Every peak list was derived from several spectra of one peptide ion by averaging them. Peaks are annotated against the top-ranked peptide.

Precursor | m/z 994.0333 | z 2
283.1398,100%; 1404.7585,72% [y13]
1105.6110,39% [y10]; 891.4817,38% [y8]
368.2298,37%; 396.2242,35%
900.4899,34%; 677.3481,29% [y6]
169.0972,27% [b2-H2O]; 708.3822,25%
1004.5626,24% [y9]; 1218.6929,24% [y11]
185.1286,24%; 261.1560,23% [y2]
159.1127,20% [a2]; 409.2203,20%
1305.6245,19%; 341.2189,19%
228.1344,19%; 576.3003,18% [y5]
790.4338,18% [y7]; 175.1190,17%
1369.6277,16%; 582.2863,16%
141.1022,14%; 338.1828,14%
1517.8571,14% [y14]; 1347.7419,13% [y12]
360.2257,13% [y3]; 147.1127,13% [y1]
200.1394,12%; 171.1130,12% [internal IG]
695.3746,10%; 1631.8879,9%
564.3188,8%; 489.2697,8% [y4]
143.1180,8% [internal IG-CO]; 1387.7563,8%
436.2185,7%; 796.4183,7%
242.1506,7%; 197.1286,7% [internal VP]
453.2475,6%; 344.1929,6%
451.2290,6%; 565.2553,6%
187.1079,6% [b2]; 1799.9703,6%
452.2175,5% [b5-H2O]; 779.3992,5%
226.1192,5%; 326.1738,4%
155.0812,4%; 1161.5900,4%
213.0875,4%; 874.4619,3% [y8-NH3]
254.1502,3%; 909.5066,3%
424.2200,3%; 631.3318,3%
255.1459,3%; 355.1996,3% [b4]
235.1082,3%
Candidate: SVPAN(deam)IGELTLTLTSEVNK (99%)
Chemical formula: C86H147N21O32 | Theoretical neutral mass: 1986.0521 Da | Matched intensity: 44% | Bond coverage: 16 of 18 | Order taken from the database: S1-V2, P3-A4

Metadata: organism=Escherichia coli. The method of fragmentation was HCD.